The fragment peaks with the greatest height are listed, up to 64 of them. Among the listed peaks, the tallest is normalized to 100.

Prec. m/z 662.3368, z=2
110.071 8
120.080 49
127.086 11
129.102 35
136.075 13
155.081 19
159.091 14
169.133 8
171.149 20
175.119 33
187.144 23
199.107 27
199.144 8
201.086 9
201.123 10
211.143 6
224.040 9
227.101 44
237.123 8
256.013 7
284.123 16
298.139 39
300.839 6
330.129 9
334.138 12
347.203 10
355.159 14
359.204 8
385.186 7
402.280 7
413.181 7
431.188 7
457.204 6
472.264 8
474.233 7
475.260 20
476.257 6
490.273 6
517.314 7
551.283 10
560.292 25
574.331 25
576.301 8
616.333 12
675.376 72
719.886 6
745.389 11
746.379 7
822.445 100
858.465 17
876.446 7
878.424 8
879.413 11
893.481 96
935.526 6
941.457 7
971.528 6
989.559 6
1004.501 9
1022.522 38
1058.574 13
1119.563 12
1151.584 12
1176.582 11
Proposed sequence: FGPEAFTVQATR (confidence 0.99)
Elemental formula: C60H90N16O18
Precursor error: -2.2 ppm
Explained intensity: 63%
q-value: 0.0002
Neutral mass: 1322.659 Da
Stretches of unproven order: F1-G2, A10-T11
Assigned peaks:
imm(F) 120.080
GP-CO internal 127.086
GP internal 155.081
y1 175.119
PE-CO internal 199.107
EA internal 201.086
TV internal 201.123
PE internal 227.101
GPE internal 284.123
PEA internal 298.139
y3 347.203
GPEA internal 355.159
b4-H2O 413.181
b4 431.188
y4 475.260
y10-H2O++ 551.283
y10++ 560.292
y5 574.331
y6 675.376
y7 822.445
y8-NH3 876.446
y8 893.481
y9 1022.522

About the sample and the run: Digest: trypsin. Note that the instrument was Q Exactive HF.